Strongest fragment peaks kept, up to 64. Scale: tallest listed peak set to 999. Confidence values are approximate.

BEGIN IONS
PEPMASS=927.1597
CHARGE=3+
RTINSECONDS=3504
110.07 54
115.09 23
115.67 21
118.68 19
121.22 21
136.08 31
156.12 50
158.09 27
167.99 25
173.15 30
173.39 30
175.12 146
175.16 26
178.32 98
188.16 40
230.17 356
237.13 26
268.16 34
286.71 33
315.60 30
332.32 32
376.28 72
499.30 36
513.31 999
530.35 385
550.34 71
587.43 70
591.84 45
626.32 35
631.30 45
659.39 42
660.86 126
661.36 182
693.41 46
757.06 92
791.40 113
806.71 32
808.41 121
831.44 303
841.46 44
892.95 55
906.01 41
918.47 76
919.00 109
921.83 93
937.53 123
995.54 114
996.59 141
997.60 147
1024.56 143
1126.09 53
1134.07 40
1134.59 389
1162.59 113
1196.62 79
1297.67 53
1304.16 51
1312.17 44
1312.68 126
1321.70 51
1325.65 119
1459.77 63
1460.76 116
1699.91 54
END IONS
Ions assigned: 175.12 y1, 513.31 y5, 791.40 y7, 660.86 y10²⁺, 587.43 b1, 996.59 b4, 1459.77 b8, 937.53 b10²⁺, 1134.07 b13²⁺, 158.09 y1-NH3, 268.16 int PVA, 136.08 immonium Y, 230.17 tag ion, 661.36 y10²⁺+i, 997.60 b4+i
Leading candidate: (tmt)-K(tmt)FFDANYDGK(tmt)DYDPVAAR (confidence 90%)
Elemental formula: C119[13C]12H194N27[15N]3O36
Calculated monoisotopic mass: 2778.4586 Da
Protein's organism: Homo sapiens
Residues whose order the peaks leave open: F2-D4, A5-D8, G9-K10, Y12-D13, P14-A17

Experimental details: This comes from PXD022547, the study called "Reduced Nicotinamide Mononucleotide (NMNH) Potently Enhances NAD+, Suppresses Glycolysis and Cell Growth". Sample species: Homo sapiens. Conditions of this sample: material: cultured cells. The proteins had been digested by trypsin. The spectra come from Orbitrap Fusion Lumos, and fragmentation was by HCD.